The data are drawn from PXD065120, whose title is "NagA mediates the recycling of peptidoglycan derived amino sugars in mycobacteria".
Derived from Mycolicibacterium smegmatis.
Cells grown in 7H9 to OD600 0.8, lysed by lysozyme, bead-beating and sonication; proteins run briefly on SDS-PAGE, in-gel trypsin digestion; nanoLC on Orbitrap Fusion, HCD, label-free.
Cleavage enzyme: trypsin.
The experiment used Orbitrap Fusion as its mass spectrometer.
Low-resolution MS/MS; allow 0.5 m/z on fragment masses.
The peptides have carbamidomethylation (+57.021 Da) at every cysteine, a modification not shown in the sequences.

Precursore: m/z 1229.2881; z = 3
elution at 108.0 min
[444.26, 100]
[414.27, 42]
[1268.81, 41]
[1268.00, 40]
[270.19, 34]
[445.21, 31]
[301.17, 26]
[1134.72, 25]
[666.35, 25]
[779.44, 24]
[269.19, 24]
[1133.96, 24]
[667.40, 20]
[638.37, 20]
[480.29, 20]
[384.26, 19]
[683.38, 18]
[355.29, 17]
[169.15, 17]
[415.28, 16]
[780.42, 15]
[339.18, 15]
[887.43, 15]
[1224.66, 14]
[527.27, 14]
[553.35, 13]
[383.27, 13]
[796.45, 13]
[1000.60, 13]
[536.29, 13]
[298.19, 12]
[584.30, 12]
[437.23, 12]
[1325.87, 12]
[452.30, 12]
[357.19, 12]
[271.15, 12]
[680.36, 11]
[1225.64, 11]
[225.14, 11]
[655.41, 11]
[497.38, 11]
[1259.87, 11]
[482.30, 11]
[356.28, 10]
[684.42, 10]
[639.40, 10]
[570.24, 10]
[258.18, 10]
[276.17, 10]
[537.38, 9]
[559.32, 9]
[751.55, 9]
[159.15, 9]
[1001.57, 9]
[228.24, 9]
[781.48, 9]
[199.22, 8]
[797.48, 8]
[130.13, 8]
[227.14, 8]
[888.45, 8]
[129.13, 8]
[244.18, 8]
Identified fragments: 130.13 (y1-NH3), 159.15 (imm. W), 258.18 (y2-H2O), 270.19 (b3), 276.17 (y2), 355.29 (a4), 383.27 (b4), 444.26 (y4), 445.21 (y4 isotope), 480.29 (b5-NH3), 497.38 (b5), 559.32 (y5), 655.41 (a6), 666.35 (b6-NH3), 683.38 (b6), 684.42 (b6 isotope), 779.44 (b7-NH3), 780.42 (b7-NH3 isotope), 796.45 (b7), 797.48 (b7 isotope), 887.43 (y8), 888.45 (y8 isotope), 1000.60 (y9), 1001.57 (y9 isotope), 1134.72 (b10-H2O), 1224.66 (y11), 1225.64 (y11 isotope), 1268.00 (y24^2+)
Call: VGLINWLIQDPGNPAVAAEQEFVSHLAEQDPAEK (high)
Modifications: none
Calculated monoisotopic mass: 3684.8424 Da
Share of listed intensity explained: 50%
Bonds covered: 12 of 33
Stretches of unproven order: V1-L3, I8-D10, P11-V23, S24-H25, A27-Q29, P31-A32, E33-K34